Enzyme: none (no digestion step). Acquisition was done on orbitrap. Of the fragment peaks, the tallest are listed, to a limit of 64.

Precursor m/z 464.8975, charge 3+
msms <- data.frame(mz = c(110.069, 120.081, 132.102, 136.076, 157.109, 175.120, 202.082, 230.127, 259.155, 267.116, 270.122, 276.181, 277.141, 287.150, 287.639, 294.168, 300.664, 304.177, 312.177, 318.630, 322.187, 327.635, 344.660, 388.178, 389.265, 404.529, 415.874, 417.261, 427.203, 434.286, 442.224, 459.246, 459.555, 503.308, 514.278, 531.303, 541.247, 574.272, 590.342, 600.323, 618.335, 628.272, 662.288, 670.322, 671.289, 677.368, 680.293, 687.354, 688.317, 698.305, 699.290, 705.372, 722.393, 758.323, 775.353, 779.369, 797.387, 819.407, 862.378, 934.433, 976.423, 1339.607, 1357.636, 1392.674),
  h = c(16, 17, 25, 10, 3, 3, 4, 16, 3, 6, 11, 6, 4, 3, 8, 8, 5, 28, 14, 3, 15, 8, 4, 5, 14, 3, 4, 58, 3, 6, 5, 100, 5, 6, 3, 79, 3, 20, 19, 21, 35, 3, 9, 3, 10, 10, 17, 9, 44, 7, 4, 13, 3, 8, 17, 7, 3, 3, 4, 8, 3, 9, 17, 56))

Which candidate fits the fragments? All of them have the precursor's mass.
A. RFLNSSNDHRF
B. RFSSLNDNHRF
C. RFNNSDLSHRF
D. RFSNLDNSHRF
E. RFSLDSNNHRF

A, namely RFLNSSNDHRF.

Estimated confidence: 0.99
Peak labels: 322.19: y2, 459.25: y3, 230.13: y3++, 574.27: y4, 287.64: y4++, 688.32: y5, 344.66: y5++, 775.35: y6, 388.18: y6++, 862.38: y7, 976.42: y8, 304.18: b2, 417.26: b3, 531.30: b4, 618.34: b5, 705.37: b6, 819.41: b7, 934.43: b8, 442.22: y3-NH3, 671.29: y5-NH3, 758.32: y6-NH3, 287.15: b2-NH3, 514.28: b4-NH3, 600.32: b5-H2O, 300.66: b5-H2O++, 687.35: b6-H2O, 276.18: a2, 389.27: a3, 503.31: a4, 590.34: a5, 677.37: a6, 1392.67: parent, 202.08: NS internal, 294.17: HR internal, 110.07: Imm-H, 120.08: Imm-F